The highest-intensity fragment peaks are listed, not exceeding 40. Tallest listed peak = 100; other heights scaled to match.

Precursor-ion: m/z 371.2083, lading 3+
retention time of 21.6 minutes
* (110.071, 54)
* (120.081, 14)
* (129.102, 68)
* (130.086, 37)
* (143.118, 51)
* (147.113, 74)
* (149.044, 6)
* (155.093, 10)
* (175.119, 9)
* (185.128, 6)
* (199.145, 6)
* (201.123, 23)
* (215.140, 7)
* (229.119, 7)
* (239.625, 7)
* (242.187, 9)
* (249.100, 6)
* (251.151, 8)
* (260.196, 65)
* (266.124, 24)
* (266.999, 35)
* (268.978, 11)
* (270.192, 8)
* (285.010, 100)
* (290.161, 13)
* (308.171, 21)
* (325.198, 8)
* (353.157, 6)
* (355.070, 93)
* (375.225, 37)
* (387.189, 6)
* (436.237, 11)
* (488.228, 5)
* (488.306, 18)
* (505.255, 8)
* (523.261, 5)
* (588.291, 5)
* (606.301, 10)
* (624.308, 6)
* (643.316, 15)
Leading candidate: GIHQSTIDLK (very strong, 99%)
Chemical formula: C48H82N14O16
Theoretical neutral mass: 1110.6033 Da
Error: -0.2 ppm
Intensity explained: 61%
Cleavages seen: 6 of 9
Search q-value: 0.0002
Protein's organism: Homo sapiens
Order not shown by the fragments: G1-H3, Q4-S5
Ions assigned:
147.11,y(1)
260.20,y(2)
375.23,y(3)
488.31,y(4)
308.17,b(3)
523.26,b(5)
624.31,b(6)
129.10,y(1)-H2O
130.09,y(1)-NH3
242.19,y(2)-H2O
290.16,b(3)-H2O
505.26,b(5)-H2O
606.30,b(6)-H2O
143.12,a(2)
201.12,internal ID-CO
215.14,internal TI
229.12,internal ID
251.15,internal IH
266.12,internal HQ
353.16,internal HQS
110.07,imm H

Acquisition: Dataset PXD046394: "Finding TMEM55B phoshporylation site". The sample was obtained from Homo sapiens. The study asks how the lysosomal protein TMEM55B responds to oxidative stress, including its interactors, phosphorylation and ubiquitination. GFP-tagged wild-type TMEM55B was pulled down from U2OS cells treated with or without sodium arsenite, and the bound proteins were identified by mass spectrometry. Enzymatic digestion was performed using trypsin. Spectra were recorded on Orbitrap Fusion Lumos using HCD fragmentation.